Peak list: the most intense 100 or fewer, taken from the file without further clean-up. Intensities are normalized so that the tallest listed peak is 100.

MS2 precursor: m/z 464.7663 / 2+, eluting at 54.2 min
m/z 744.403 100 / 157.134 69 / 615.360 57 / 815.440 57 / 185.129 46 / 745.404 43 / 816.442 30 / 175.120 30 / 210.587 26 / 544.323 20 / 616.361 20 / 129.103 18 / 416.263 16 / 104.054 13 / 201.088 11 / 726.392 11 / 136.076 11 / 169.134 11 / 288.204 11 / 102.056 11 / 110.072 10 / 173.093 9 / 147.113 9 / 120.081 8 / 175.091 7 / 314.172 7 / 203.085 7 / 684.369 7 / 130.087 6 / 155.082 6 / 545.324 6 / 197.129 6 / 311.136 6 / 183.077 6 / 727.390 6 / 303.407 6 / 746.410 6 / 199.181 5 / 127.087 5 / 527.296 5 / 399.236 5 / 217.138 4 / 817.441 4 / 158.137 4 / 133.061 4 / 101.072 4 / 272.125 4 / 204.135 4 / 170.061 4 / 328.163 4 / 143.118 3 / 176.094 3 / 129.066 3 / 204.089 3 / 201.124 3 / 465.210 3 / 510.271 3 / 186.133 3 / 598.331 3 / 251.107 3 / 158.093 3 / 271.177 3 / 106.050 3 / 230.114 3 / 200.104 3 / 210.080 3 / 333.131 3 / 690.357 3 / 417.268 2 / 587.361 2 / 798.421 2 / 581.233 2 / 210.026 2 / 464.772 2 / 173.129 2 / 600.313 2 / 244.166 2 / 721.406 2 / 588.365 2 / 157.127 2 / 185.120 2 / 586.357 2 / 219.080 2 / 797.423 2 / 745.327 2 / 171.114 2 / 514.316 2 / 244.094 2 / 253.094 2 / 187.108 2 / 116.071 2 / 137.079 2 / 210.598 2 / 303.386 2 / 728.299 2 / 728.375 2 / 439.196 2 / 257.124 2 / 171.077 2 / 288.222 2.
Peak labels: y(1) +R (175.120); y(2) +L (288.204); y(3) +Q (416.263); y(4) +Q (544.323); y(5) +A (615.360); y(6) +E (744.403); y(7) +A (815.440); b(2) +LA (185.129); b(3) +E (314.172); y(1)-17 (158.093); y(2)-17 (271.177); y(3)-17 (399.236); y(4)-17 (527.296); y(5)-17 (598.331); y(6)-18 (726.392); y(7)-18 (797.423); y(7)-17 (798.421); a(2) (157.134); internal AE-28 (173.093); internal AE-18 (183.077); internal AQ (200.104); internal AE (201.088); internal QQ (257.124); internal AEA (272.125); internal AQQ (328.163); imm(Q) (101.072); imm(E) (102.056); a(2)+i (158.137); b(2)+i (186.133); y(3)+i (417.268); y(4)+i (545.324); y(5)+i (616.361); y(6)-18+i (727.390); y(6)+i (745.404); y(6)+2i (746.410); y(7)+i (816.442); y(7)+2i (817.441)
Peptide call: LAEAQQLR 0.99
Mods: none | Monoisotopic mass: 927.5138 Da | Precursor error: +4.6 ppm | Explained intensity: 69% | Cleavages seen: 7 of 7 | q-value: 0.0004 | Protein's organism: Drosophila melanogaster | Measured neutral mass: 927.518 Da

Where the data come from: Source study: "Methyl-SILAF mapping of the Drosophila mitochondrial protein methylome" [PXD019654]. The sample was obtained from Drosophila melanogaster. The digest was prepared with trypsin. Fragmented by HCD.